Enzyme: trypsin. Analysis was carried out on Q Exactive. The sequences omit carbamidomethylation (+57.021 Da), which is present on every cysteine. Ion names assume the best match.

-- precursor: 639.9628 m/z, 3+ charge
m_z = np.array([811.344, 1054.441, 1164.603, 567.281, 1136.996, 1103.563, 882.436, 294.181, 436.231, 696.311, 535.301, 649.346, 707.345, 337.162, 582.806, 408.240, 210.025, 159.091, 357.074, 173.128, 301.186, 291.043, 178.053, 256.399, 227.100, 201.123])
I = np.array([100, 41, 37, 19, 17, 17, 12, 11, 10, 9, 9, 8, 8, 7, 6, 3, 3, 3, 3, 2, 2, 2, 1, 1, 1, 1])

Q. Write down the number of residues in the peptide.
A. 18 residues.

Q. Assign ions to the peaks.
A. 811.344 y7; 1054.441 y9; 567.281 y5; 294.181 y2; 436.231 b4; 696.311 y6; 535.301 b5; 649.346 b7; 337.162 b3; 159.091 imm(W)

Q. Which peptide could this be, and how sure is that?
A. AQHVVGGSQGWDESADFK (confidence 99%)